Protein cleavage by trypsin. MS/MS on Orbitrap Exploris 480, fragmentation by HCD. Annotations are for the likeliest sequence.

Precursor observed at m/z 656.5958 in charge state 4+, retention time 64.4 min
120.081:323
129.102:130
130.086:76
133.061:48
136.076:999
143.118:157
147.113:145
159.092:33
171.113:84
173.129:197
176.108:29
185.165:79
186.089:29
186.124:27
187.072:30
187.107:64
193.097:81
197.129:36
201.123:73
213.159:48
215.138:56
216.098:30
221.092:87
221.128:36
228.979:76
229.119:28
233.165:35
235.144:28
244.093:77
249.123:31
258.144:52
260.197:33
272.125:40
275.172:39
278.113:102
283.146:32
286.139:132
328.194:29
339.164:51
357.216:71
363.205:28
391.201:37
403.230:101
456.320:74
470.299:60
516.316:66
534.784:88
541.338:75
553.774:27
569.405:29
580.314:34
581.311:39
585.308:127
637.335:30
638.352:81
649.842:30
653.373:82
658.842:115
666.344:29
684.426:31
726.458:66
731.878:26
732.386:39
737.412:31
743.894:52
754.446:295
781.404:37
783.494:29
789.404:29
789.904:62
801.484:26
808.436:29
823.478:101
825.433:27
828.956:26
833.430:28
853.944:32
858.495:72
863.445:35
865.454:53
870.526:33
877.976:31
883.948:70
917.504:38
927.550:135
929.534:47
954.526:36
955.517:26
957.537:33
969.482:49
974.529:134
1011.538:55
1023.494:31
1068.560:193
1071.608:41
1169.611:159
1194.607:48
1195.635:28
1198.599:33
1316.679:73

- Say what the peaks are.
  147.113 = y1, 275.172 = y2, 403.230 = y4, 516.316 = y5, 653.373 = y6, 823.478 = y8, 954.526 = y9, 1011.538 = y10, 1068.560 = y11, 534.784 = y11++, 1169.611 = y12, 585.308 = y12++, 1316.679 = y13, 658.842 = y13++, 743.894 = y15++, 825.433 = y16++, 853.944 = y17++, 357.216 = b3, 470.299 = b4, 541.338 = b5, 328.194 = b6++, 754.446 = b7, 917.504 = b8, 974.529 = b9, 1194.607 = b11, 129.102 = y1-H2O, 130.086 = y1-NH3, 258.144 = y2-NH3, 649.842 = y13-H2O++, 638.352 = b6-NH3, 737.412 = b7-NH3, 143.118 = GL-CO internal, 171.113 = GL internal, 186.089 = AN internal, 193.097 = YG-CO internal, 201.123 = DI-CO internal, 216.098 = TGG internal, 221.092 = YG internal, 221.128 = FT-CO internal, 229.119 = DI internal, 249.123 = FT internal, 278.113 = GYG internal, 391.201 = GYGL internal, 120.081 = imm. F, 136.076 = imm. Y

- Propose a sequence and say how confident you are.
  #1 KDIIANVYGYGLFTGGMGLHLGAQK - 99%

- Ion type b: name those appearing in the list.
  b3, b4, b5, b6, b7, b8, b9 and b11.

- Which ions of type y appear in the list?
  y1, y2, y4, y5, y6, y8, y9, y10, y11, y12, y13, y15, y16 and y17.

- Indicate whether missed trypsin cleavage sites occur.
  The count is 1, after K1.

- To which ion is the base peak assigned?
  m/z 136.076 is imm. Y: the immonium ion of tyrosine.